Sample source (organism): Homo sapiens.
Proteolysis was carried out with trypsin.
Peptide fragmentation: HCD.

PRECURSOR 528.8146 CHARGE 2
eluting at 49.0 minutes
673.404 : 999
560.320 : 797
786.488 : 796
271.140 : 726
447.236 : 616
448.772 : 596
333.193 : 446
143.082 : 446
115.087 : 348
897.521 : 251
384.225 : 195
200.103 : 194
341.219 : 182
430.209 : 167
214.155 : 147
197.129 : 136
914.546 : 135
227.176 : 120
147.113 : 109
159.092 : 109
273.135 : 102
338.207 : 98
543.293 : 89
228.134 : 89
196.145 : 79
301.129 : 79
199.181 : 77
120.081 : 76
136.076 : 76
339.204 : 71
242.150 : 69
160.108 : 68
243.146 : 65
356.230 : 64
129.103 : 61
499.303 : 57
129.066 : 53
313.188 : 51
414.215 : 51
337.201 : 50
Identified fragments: y1 = 147.113, y2 = 333.193, y3 = 447.236, y4 = 560.320, y5 = 673.404, y6 = 786.488, y7 = 914.546, b2 = 143.082, b3 = 271.140, b4 = 384.225, y1-H2O = 129.103, y3-NH3 = 430.209, y4-NH3 = 543.293, y7-NH3 = 897.521, a2 = 115.087, a3 = 243.146, a4 = 356.230, II-CO internal = 199.181, AQ internal = 200.103, QI-CO internal = 214.155, II internal = 227.176, LN internal = 228.134, QI internal = 242.150, NW-CO internal = 273.135, NW internal = 301.129, AQI internal = 313.188, ILN internal = 341.219, LNW internal = 414.215, immonium W = 159.092
Call: AAQIILNWK
Reliability: firm, 99%
Modified residues: none | Elemental formula: C50H81N13O12 | Protein: Interleukin-1 receptor-associated kinase-like 2 (IRAK2, O43187) | Residues: 86-94 | Precursor neutral mass: 1055.615 Da | Order taken from the database: none